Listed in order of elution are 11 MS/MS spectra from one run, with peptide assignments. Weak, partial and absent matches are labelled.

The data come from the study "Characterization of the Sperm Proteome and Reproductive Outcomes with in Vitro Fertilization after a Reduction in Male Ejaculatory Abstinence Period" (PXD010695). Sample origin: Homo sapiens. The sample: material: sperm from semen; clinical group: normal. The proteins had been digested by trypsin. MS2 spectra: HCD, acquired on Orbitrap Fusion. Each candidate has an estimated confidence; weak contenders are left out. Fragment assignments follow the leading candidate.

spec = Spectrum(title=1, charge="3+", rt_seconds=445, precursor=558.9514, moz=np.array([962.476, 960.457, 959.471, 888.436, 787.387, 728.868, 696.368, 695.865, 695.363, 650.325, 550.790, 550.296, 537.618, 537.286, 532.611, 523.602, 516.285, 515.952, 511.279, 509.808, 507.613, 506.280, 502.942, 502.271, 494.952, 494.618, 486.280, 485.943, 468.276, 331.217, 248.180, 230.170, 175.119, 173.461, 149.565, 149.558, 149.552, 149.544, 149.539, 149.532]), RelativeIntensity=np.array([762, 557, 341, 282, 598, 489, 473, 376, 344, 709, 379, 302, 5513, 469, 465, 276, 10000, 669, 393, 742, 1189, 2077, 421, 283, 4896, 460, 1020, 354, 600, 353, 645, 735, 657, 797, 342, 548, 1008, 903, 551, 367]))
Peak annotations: none made
Best candidate: none found

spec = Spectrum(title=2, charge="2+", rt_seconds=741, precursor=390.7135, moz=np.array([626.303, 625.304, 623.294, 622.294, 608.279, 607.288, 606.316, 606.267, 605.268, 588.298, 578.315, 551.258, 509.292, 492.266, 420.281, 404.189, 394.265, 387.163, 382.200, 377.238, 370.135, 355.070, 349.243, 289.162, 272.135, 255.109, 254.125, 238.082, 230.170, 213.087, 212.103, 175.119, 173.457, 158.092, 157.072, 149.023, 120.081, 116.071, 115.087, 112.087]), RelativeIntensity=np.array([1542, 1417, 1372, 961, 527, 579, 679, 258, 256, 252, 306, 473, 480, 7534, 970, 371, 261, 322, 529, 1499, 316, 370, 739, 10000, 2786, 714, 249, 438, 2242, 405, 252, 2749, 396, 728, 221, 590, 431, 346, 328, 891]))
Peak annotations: none made
Best candidate: no reliable match

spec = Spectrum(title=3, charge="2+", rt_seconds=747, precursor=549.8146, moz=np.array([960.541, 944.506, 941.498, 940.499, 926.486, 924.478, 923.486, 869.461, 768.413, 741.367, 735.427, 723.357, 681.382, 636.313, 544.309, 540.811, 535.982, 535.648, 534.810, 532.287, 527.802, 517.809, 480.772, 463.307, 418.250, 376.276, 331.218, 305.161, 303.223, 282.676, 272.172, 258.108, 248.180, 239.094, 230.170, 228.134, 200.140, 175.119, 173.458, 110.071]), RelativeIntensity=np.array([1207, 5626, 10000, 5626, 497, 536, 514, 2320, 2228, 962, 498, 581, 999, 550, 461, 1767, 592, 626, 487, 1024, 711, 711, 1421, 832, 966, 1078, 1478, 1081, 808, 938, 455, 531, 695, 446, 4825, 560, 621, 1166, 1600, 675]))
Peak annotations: none made
Best candidate: unassigned

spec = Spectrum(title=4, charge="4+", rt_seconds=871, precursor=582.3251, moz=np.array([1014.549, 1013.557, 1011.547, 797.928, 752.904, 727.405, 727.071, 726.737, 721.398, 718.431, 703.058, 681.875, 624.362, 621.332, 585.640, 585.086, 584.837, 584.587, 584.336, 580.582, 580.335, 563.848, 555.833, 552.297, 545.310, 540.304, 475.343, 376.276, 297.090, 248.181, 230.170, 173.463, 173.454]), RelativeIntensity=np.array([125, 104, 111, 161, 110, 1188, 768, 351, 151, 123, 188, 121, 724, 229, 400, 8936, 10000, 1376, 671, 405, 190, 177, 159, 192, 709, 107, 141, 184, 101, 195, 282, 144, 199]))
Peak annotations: none made
Best candidate: unidentified

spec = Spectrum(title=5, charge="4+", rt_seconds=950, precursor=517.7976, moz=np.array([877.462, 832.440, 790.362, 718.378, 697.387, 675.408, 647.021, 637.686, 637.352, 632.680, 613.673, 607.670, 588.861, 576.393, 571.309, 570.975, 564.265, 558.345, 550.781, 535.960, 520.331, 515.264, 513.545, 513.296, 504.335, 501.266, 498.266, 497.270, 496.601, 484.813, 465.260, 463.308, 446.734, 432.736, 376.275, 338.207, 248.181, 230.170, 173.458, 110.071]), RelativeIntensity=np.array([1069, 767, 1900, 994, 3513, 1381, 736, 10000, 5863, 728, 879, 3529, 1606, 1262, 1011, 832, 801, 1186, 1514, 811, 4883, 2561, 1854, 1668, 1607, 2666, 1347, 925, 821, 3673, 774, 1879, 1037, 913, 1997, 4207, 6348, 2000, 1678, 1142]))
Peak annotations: none made
Best candidate: no reliable match

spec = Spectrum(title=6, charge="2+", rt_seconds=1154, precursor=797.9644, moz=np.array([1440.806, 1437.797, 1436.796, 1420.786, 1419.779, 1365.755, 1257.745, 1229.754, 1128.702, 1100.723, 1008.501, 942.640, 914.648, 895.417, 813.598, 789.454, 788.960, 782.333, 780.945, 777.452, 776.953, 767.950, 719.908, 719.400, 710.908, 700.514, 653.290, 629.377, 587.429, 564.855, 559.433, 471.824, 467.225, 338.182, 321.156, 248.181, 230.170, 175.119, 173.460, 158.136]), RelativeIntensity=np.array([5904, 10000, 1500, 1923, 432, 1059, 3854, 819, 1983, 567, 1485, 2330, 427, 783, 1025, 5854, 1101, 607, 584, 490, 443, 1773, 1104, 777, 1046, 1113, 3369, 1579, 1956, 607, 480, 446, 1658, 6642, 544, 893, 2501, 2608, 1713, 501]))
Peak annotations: 175.119 -> y1; 338.182 -> y2; 467.225 -> y3; 653.290 -> y5; 782.333 -> y6; 895.417 -> y7; 1008.501 -> y8; 587.429 -> b1; 700.514 -> b2; 813.598 -> b3; 942.640 -> b4; 471.824 -> b4^2+; 1128.702 -> b6; 564.855 -> b6^2+; 1257.745 -> b7; 629.377 -> b7^2+; 710.908 -> b8^2+; 321.156 -> y2-NH3; 559.433 -> a1; 914.648 -> a4; 1229.754 -> a7; 788.960 -> parent-H2O^2+; 789.454 -> parent-NH3^2+; 230.170 -> whole tag
Best candidate: [TMT6plex]-K[TMT6plex]LLEGEEYR (0.99)
PTMs: a TMT 6/10/11-plex tag on the N-terminus and a TMT 6/10/11-plex tag on K1 | Theoretical neutral mass: 1593.9132 Da

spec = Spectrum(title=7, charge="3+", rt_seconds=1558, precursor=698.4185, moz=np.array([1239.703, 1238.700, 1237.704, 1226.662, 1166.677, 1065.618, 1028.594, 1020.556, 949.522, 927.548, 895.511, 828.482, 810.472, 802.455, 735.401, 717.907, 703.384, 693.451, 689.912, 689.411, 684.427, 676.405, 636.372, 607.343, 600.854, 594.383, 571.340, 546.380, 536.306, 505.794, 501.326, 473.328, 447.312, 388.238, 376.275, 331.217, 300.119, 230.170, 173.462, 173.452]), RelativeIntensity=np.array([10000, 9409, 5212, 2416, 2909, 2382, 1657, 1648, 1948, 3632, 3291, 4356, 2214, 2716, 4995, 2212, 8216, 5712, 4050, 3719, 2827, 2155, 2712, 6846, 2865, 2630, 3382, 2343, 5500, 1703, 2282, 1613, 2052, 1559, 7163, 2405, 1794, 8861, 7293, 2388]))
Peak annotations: 376.275 -> y1; 546.380 -> y3; 600.854 -> b7^2+; 636.372 -> b8^2+; 717.907 -> b9^2+; 230.170 -> whole tag
Best candidate: [TMT6plex]-DK[TMT6plex]GEIAQAYIGLK[TMT6plex] (0.35) or something else (0.65)
Likely co-fragmented peptide: [TMT6plex]-VNQIGSVTESIQAC[Carbamidomethyl]K[TMT6plex] (3+), giving 536.306 -> y2; 571.340 -> b3; 607.343 -> y3; 684.427 -> b4; 735.401 -> y4; 828.482 -> b6; 927.548 -> b7; 1028.594 -> b8

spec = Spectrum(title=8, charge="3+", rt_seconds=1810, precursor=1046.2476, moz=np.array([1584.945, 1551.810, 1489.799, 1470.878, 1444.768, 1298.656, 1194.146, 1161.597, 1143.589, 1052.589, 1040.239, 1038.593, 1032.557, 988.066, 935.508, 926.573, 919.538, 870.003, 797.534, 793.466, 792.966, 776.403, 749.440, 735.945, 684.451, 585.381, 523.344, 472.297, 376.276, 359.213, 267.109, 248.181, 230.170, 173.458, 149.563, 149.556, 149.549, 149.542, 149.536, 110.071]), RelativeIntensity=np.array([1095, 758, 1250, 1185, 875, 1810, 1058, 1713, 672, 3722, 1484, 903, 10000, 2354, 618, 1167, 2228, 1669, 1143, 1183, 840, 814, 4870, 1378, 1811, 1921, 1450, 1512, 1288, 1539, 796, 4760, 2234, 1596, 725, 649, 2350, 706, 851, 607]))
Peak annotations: none made
Best candidate: unknown

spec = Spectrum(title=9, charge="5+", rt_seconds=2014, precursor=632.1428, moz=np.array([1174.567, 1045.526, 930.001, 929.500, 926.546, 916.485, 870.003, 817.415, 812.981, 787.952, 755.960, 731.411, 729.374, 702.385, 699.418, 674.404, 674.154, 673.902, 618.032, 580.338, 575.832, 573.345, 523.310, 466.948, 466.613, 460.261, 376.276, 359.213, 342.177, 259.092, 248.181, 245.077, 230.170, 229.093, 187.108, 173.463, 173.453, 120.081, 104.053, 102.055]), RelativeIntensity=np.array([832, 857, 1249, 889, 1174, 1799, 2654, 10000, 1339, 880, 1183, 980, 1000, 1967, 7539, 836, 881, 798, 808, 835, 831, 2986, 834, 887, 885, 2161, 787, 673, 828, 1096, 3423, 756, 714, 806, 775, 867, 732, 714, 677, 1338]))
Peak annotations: none made
Best candidate: unidentified

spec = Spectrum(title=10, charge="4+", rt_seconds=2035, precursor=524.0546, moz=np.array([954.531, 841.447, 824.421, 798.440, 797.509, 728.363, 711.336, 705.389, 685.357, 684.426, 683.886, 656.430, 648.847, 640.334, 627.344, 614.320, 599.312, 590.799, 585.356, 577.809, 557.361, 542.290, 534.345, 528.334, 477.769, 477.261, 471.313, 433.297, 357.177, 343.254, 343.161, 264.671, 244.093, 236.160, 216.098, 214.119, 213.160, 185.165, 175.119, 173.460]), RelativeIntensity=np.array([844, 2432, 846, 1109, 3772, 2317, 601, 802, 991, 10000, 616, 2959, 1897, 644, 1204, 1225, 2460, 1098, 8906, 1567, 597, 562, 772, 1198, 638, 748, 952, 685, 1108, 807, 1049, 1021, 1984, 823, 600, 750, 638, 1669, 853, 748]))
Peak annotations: none made
Best candidate: no confident match

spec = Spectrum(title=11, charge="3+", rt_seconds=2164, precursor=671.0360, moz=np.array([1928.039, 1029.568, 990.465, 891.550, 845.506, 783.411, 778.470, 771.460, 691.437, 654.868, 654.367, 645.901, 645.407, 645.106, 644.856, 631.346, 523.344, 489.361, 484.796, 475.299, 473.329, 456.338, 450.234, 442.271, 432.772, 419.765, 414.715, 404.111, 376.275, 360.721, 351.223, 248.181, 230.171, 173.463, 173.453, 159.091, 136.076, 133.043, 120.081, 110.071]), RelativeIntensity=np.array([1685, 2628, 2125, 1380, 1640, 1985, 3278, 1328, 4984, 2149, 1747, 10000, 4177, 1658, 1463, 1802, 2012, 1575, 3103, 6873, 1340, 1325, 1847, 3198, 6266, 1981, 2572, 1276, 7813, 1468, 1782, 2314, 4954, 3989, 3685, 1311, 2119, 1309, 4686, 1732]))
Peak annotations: none made
Best candidate: no peptide assigned